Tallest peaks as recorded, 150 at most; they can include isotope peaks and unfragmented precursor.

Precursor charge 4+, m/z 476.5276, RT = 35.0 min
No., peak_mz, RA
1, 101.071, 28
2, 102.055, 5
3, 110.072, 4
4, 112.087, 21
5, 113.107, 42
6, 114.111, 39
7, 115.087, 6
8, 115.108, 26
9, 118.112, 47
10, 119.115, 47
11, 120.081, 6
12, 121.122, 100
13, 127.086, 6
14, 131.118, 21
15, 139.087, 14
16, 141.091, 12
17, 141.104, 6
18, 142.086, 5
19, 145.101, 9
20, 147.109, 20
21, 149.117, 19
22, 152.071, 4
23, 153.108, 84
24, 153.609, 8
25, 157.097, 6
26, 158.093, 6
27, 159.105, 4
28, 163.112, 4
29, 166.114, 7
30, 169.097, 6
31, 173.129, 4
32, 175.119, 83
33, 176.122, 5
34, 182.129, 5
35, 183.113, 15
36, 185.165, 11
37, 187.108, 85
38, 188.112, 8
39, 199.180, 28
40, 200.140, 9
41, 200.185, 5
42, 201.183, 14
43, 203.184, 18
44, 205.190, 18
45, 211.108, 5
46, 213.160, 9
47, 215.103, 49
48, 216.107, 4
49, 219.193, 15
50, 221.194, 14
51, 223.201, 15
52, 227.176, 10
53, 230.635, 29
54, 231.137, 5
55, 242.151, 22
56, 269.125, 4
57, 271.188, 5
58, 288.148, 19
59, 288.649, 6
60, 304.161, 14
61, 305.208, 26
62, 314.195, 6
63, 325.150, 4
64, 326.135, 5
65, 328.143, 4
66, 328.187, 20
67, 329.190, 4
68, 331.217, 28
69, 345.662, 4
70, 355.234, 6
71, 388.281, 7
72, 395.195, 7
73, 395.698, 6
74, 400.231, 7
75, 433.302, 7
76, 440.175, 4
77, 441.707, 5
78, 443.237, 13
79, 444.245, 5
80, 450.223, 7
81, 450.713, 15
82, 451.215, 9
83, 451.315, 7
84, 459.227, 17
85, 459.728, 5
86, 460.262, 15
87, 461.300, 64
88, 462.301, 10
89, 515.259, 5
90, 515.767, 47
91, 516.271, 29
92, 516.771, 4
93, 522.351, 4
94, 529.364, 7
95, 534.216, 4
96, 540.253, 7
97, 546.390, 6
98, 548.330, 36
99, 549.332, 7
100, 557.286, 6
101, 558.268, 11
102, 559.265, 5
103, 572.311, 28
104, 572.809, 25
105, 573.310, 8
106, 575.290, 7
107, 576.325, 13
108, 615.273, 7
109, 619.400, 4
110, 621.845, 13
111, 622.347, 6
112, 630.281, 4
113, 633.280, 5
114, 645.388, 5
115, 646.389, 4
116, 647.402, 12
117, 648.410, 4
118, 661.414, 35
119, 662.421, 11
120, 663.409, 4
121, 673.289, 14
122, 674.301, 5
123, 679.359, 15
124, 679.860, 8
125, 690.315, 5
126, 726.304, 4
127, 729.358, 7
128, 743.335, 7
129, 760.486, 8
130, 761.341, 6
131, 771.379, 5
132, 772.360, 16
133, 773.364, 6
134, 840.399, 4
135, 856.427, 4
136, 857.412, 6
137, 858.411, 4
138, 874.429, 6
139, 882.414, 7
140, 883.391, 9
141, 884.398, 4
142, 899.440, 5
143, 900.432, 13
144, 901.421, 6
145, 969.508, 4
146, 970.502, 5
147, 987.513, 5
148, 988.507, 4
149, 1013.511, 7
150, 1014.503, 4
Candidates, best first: {"LK[+304.2054]DVLLQVDDERR": "99%"}
Precursor error: -1.5 ppm | Explained intensity: 51% | Cleavages seen: 11 of 12 | Measured neutral mass: 1902.081 Da | Order not fixed by the main ion series: L1-K2
Fragment matches: 121.122: reporter ion, 175.119: y1, 119.115: reporter ion, 515.767: y8++, 118.112: reporter ion, 113.107: reporter ion, 114.111: reporter ion, 661.414: b3, 230.635: y3++, 516.271: y8++ iso1, 101.071: Imm-Q, 331.217: y2, 572.311: y9++, 115.108: reporter ion, 572.809: y9++ iso1, 112.087: Imm-R-NH3, 328.187: int(DVL), 288.148: y4++, 459.227: y7++, 772.360: y6-NH3, 450.713: y7-NH3++, 460.262: y3, 679.359: y11++, 673.289: y5-NH3, 621.845: y10++, 443.237: y3-NH3, 647.402: int(K[+304.2054]DV), 558.268: y4-NH3, 662.421: b3 iso1, 451.215: y7-NH3++ iso1, 679.860: y11++ iso1, 760.486: b4, 573.310: y9++ iso2, 450.223: y7-H2O++, 166.114: y2++, 529.364: b2-NH3, 395.195: y6++, 1013.511: y8-NH3, 575.290: y4, 355.234: int(LLQ), 557.286: y4-H2O, 546.390: b2, 158.093: y1-NH3, 314.195: y2-NH3, 773.364: y6-NH3 iso1, 288.649: y4++ iso1, 395.698: y6++ iso1, 622.347: y10++ iso1, 690.315: y5, 459.728: y7++ iso1, 899.440: y7-H2O, 231.137: y3++ iso1, 176.122: y1 iso1, 771.379: y6-H2O, 102.055: Imm-E, 444.245: y3-NH3 iso1, 516.771: y8++ iso2, 329.190: int(DVL) iso1, 345.662: y5++, 648.410: int(K[+304.2054]DV) iso1

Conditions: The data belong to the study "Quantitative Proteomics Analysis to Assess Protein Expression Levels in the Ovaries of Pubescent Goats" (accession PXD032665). organism=Capra hircus. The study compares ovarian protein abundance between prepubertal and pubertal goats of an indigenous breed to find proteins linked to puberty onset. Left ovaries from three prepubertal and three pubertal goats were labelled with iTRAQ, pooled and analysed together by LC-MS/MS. Experimental condition: strain: Anhui white goat; material: ovary; itraq mix: prepubertal and pubertal ovaries. Cleavage enzyme: trypsin. Instrument of acquisition: Q Exactive HF.